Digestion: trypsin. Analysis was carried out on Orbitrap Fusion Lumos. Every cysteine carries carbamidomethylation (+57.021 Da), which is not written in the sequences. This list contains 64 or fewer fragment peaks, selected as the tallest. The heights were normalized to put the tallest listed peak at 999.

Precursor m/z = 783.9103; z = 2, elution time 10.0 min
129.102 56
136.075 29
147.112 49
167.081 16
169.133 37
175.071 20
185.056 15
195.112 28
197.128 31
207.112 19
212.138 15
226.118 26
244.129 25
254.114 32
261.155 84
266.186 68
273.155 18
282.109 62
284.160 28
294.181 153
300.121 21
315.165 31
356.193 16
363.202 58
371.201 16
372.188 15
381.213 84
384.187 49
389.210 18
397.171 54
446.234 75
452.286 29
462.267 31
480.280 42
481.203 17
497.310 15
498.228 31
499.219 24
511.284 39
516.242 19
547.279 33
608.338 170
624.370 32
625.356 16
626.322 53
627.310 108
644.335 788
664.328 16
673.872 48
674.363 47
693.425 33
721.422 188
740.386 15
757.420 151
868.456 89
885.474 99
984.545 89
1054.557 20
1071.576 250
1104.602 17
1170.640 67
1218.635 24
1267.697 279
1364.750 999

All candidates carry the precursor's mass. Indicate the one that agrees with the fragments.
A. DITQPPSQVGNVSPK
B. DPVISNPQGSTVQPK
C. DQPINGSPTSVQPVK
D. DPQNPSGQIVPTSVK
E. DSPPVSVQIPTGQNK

Chosen: E (DSPPVSVQIPTGQNK).

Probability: 99%
Peak annotations: 147.112 y1; 261.155 y2; 389.210 y3; 446.234 y4; 547.279 y5; 644.335 y6; 757.420 y7; 885.474 y8; 984.545 y9; 1071.576 y10; 1170.640 y11; 1267.697 y12; 1364.750 y13; 300.121 b3; 397.171 b4; 129.102 y1-H2O; 244.129 y2-NH3; 371.201 y3-H2O; 372.188 y3-NH3; 626.322 y6-H2O; 627.310 y6-NH3; 740.386 y7-NH3; 868.456 y8-NH3; 1054.557 y10-NH3; 673.872 y13-H2O++; 674.363 y13-NH3++; 185.056 b2-H2O; 282.109 b3-H2O; 664.328 b7-H2O; 175.071 a2; 169.133 int(PV-CO); 195.112 int(PP); 197.128 int(PV); 284.160 int(PVS); 294.181 int(PPV); 315.165 int(SVQ); 381.213 int(SPPV); 384.187 int(PTGQ); 480.280 int(PPVSV); 498.228 int(PTGQN); 511.284 int(PVSVQ); 608.338 int(PPVSVQ); 624.370 int(PVSVQI)